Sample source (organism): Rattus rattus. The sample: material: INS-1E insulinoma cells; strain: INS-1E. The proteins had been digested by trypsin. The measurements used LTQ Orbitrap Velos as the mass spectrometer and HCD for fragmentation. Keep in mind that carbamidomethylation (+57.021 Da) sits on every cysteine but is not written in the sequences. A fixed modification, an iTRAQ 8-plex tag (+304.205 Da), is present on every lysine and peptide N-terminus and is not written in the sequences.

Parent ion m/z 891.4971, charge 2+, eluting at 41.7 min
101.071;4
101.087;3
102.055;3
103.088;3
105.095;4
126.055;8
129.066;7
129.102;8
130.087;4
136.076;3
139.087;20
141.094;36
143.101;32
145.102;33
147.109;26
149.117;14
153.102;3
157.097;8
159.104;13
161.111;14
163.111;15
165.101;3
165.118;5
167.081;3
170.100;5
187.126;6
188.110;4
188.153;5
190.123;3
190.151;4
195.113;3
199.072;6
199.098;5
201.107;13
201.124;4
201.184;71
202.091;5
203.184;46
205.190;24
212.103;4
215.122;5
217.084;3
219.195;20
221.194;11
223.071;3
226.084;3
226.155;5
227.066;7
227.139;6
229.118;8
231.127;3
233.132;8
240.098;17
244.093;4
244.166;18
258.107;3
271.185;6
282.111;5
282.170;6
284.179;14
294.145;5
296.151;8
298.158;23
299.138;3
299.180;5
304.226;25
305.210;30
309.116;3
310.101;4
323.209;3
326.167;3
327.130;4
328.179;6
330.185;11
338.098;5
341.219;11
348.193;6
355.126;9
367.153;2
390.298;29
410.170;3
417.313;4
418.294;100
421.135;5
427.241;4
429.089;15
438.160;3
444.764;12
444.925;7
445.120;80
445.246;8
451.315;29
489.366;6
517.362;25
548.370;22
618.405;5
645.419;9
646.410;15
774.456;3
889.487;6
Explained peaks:
- b1, 418.294
- cleaved tag, 305.210
- y1, 451.315
- a1, 390.298
- b2, 517.362
- y2, 548.370
- b3, 646.410
- y3, 645.419
- b5, 889.487
- a2, 489.366
- a3, 618.405
- immonium Q, 101.071
- b4, 774.456
- immonium E, 102.055
Proposed sequence: IVEQDTM(+15.99)PPK, confident, 99%
Elemental formula: C64[13C]14H132N18[15N]2O24S
Precursor mass error: -3.3 ppm
Backbone bonds with an ion: 8 of 9
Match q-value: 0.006